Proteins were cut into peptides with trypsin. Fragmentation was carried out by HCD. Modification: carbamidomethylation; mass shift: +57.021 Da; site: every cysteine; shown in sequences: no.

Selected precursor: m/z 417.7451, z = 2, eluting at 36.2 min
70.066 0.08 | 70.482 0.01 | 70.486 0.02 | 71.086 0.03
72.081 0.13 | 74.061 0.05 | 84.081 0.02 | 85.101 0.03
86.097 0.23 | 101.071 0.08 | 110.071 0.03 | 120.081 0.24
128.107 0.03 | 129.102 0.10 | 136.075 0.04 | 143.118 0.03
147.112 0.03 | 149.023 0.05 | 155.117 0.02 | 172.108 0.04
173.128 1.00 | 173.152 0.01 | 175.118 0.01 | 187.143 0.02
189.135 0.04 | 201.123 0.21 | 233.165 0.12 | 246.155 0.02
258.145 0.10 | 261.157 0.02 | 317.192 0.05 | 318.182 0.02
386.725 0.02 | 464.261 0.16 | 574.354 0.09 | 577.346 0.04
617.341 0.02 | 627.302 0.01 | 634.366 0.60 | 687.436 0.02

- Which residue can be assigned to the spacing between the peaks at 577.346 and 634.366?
  Observed 57.020, residue mass 57.021, matched to glycine (G).

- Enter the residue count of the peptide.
  8 residues long.

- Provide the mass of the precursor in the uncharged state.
  Neutral mass = 2 × (m/z − 1.00728) = 833.476 Da.

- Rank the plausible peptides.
    TVGLFAGR[Methyl] | 99%

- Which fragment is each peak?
  Imm-V	72.081
a1	74.061
Imm-L/I	86.097
Imm-F	120.081
y1-NH3	172.108
a2	173.128
y1	189.135
b2	201.123
internal LF-CO	233.165
y2	246.155
b3	258.145
internal LF	261.157
y3	317.192
internal GLF	318.182
y4	464.261
y5	577.346
y6-NH3	617.341
y6	634.366

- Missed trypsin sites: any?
  No missed sites.